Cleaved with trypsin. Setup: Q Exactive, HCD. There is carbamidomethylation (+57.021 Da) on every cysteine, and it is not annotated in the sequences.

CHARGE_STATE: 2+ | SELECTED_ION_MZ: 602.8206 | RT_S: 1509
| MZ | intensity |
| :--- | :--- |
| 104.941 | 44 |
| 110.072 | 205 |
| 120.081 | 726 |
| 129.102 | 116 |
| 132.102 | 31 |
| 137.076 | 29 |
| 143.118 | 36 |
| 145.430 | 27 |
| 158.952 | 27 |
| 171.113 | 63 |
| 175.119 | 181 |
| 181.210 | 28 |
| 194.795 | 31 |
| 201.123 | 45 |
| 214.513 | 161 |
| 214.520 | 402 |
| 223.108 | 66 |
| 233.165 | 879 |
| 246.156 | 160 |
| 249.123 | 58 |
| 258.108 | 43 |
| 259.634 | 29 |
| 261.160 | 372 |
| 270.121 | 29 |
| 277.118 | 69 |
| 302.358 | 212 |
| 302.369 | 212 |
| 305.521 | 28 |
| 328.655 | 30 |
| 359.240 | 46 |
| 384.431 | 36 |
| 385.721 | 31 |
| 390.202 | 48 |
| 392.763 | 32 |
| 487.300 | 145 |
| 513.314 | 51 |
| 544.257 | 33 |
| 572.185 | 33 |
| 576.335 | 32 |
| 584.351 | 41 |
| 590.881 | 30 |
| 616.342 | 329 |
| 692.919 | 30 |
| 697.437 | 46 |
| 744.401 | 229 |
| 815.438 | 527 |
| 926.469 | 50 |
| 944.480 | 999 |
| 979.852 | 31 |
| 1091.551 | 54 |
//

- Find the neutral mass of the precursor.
  Applying (m/z − 1.00728) × 2 yields 1203.627 Da.

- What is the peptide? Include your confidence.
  {"LFEAQEQLAR": 0.99}

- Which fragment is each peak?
  120.081 Imm-F, 175.119 y1, 233.165 a2, 246.156 y2, 249.123 internal-FE-CO, 258.108 internal-QE, 261.160 b2, 277.118 internal-FE, 359.240 y3, 390.202 b3, 487.300 y4, 616.342 y5, 744.401 y6, 815.438 y7, 926.469 y8-H2O, 944.480 y8, 1091.551 y9

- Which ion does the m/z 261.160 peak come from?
  Peak m/z 261.160 -> b2: the first 2 residues (LF), charge 1+.

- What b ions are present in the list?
  b2 and b3.

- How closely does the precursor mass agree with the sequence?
  Theoretical m/z = 602.8197, thus error = +1.5 ppm.